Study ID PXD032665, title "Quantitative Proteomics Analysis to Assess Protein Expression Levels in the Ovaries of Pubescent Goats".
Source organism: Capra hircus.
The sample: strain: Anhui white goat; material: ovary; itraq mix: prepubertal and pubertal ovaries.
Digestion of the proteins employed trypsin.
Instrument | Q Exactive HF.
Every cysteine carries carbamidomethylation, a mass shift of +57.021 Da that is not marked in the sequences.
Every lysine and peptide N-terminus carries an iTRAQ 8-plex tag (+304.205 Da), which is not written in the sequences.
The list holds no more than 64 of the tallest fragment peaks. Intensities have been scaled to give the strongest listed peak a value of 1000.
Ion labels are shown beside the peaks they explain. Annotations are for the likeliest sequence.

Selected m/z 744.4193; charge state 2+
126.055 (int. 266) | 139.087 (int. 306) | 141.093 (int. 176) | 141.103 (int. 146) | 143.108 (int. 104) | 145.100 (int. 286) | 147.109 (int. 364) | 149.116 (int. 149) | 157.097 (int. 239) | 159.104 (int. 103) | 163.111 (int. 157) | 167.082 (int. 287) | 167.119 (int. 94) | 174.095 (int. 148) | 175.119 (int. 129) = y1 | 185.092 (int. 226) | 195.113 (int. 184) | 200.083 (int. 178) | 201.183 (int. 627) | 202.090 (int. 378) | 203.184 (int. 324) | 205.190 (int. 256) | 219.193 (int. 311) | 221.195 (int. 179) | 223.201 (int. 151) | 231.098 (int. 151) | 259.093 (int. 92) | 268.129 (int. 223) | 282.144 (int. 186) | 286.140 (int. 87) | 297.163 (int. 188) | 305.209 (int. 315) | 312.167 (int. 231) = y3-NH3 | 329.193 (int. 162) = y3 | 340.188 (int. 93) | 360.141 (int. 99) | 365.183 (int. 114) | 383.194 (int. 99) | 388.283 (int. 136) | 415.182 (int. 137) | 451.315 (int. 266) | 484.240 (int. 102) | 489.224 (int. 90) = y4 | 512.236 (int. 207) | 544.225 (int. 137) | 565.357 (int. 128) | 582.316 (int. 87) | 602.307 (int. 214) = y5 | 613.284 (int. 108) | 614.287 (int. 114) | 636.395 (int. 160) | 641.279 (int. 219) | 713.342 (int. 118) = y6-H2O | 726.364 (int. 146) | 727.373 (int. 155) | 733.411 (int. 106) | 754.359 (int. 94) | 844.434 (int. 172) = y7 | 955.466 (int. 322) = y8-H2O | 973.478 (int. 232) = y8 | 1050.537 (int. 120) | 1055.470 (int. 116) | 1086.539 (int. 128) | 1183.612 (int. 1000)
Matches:
1. PLELELCPGR (prob. 90%)
Elemental formula: C58[13C]7H110N17[15N]O19S
Theoretical neutral mass: 1486.8121 Da
Precursor mass error: +8.1 ppm
Explained intensity: 13%
Bond coverage: 6 of 9
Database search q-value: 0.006
Order not fixed by the main ion series: P1-L2, L4-E5, P8-G9